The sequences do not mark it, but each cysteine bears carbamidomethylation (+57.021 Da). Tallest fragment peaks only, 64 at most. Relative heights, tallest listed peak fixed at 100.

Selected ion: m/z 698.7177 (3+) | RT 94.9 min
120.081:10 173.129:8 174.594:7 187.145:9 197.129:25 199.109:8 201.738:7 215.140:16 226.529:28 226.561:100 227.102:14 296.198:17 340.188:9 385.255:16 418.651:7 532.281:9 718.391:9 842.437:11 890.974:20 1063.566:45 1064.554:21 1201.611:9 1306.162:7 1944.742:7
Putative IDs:
  ITVPEILQHPFFTADLPR, 90%
Modified residues: none
Molecular formula: C99H152N24O26
Matched intensity: 52%
Bond coverage: 5 of 17
Protein match: non-specific serine/threonine protein kinase (FOMPIDRAFT_1149531, S8DXQ3)
Precursor neutral mass: 2093.131 Da
Order taken from the database: I1-T2, E5-H9, P10-D15, L16-R18
Fragment assignments: immonium F (120.081) | a2+ (187.145) | b2-H2O+ (197.129) | PE-CO internal (199.109) | b2+ (215.140) | PE internal (227.102) | b3-H2O+ (296.198) | PEI internal (340.188) | y3+ (385.255) | y9++ (532.281) | PEILQH internal (718.391) | y14++ (842.437) | y15++ (890.974) | y9+ (1063.566)

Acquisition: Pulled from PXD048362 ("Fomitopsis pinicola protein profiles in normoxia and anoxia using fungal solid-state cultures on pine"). In terms of species, the sample is from Fomitopsis pinicola. Protein digestion was performed with trypsin. The mass spectrometer used for acquisition was Orbitrap Exploris 480.